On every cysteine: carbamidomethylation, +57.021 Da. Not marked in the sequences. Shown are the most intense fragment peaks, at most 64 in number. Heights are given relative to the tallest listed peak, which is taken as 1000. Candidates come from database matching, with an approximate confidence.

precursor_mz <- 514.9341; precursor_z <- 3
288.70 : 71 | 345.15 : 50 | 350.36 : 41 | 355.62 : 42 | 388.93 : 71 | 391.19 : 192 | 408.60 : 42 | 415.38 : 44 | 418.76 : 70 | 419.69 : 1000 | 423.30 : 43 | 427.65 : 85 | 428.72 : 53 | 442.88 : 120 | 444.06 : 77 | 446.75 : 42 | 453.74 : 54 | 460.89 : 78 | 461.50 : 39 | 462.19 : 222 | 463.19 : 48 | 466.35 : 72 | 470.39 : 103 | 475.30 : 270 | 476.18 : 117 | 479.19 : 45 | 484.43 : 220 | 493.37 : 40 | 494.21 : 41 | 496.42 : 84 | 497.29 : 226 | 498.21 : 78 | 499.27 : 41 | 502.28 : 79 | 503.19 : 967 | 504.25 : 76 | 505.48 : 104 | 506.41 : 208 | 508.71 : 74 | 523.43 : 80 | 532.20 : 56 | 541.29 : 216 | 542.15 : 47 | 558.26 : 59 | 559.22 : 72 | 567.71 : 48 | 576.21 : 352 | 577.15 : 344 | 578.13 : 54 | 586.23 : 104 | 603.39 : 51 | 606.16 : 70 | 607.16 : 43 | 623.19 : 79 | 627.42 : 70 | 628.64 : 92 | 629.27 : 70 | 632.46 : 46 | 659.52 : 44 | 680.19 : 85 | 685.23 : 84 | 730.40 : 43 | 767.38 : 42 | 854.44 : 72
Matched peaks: y3 (391.19), y4 (462.19), y5 (576.21), b6 (623.19), b8 (767.38), b9 (854.44), b9^2 (427.65), b10^2 (484.43), b11^2 (541.29), b14^2 (685.23), b10-18^2 (475.30), y4 isotope (463.19)
Suggested sequence: LHSAITSGSLNATDR [0.99]
Chemical formula: C63H107N21O24
Monoisotopic mass: 1541.7798 Da
Share of listed intensity explained: 25%
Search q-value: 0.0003
Species: Ceratopteris richardii

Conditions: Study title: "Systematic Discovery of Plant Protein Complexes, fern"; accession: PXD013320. Material from Ceratopteris richardii was analysed. Sample conditions: run type: fraction series; material: frond extract; extract: native extract, size exclusion chromatography. The peptides come from proteins digested with trypsin. The spectra were recorded on Orbitrap Fusion. Low-resolution MS/MS; allow 0.5 m/z on fragment masses.